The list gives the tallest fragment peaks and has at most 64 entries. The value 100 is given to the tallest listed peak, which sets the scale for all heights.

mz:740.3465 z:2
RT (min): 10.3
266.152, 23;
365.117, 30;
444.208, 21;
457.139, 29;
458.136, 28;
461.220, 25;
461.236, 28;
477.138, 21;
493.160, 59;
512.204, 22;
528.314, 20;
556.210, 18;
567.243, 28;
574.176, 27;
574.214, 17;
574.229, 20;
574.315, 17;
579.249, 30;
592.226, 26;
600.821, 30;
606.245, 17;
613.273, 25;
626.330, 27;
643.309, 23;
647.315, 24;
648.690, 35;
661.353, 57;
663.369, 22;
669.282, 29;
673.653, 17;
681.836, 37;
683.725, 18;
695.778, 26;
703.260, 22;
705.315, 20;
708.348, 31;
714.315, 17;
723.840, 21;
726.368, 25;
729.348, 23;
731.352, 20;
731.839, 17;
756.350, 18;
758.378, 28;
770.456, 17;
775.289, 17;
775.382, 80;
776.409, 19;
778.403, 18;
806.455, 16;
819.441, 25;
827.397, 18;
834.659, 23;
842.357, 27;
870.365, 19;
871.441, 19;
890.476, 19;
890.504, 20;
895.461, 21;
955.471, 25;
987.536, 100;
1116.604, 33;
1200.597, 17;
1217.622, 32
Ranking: {"DM[Oxidation]TEVINSLENAK": "confident"}
Modified residues: oxidation on M2
Precursor error: -9.3 ppm
Matched intensity: 38%
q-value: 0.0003
Residues whose order the peaks leave open: D1-M2, E10-K13
Peak identities:
444.208 y(4)-NH3+
461.236 y(4)+
493.160 b(4)+
574.214 b(5)-H2O+
574.315 y(5)+
592.226 b(5)+
600.821 y(11)-NH3++
661.353 y(6)+
705.315 b(6)+
731.352 parent-H2O++
731.839 parent-NH3++
758.378 y(7)-NH3+
775.382 y(7)+
871.441 y(8)-NH3+
955.471 b(9)-CH4SO+
987.536 y(9)+
1116.604 y(10)+
1200.597 y(11)-NH3+
1217.622 y(11)+

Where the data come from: enzyme=trypsin.